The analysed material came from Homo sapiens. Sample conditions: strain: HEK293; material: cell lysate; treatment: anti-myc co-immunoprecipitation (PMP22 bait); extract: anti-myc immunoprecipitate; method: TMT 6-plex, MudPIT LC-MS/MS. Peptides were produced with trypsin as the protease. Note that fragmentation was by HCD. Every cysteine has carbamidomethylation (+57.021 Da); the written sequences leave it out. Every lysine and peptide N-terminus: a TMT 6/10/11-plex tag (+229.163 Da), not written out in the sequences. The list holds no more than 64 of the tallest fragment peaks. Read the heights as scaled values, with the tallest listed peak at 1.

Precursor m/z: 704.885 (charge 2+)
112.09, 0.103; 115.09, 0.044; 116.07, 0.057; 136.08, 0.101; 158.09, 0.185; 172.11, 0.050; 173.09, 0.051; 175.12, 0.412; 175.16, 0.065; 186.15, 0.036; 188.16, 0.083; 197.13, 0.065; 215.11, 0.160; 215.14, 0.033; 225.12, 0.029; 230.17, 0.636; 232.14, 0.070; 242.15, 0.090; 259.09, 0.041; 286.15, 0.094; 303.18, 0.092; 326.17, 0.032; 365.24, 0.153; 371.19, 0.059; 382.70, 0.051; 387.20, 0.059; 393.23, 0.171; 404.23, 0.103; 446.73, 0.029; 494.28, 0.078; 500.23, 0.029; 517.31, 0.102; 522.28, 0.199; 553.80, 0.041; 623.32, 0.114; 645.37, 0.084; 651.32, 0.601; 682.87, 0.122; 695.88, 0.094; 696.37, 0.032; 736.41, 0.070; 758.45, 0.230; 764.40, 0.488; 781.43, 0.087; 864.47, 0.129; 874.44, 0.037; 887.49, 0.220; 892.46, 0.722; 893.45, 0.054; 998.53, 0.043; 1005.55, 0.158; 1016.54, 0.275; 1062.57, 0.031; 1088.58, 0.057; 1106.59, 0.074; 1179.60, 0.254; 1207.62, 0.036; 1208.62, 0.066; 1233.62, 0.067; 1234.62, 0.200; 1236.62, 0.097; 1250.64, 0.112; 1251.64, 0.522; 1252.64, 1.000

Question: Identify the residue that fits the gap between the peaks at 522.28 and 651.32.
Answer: The spacing comes out at 129.04. That corresponds to glutamate (E), residue mass 129.04.

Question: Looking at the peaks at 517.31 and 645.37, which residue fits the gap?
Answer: Taking the difference yields 128.06, in agreement with glutamine (Q), residue mass 128.06.

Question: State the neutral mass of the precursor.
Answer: With 1.00728 as the proton mass, (m/z − 1.00728) × 2 = 1407.755 Da.

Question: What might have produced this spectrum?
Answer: YEELQITAGR - confident

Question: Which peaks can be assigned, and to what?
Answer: 112.09 is immonium R-NH3; 136.08 is immonium Y; 158.09 is y1-NH3; 173.09 is int. TA; 175.12 is y1; 197.13 is int. IT-H2O; 215.11 is y2-NH3; 215.14 is int. IT; 230.17 is tag ion; 232.14 is y2; 242.15 is int. LQ; 259.09 is int. EE; 286.15 is y3-NH3; 303.18 is y3; 365.24 is a1; 371.19 is int. ELQ; 387.20 is y4-NH3; 393.23 is b1; 404.23 is y4; 494.28 is a2; 500.23 is int. EELQ; 517.31 is y5; 522.28 is b2; 623.32 is a3; 645.37 is y6; 651.32 is b3; 695.88 is precursor-H2O 2+; 696.37 is precursor-NH3 2+; 736.41 is a4; 758.45 is y7; 764.40 is b4; 864.47 is a5; 874.44 is b5-H2O; 887.49 is y8; 892.46 is b5; 998.53 is y9-H2O; 1005.55 is b6; 1016.54 is y9; 1088.58 is b7-H2O; 1106.59 is b7

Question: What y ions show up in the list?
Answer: y1, y2, y3, y4, y5, y6, y7, y8 and y9.

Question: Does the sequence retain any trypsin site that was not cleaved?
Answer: There are none.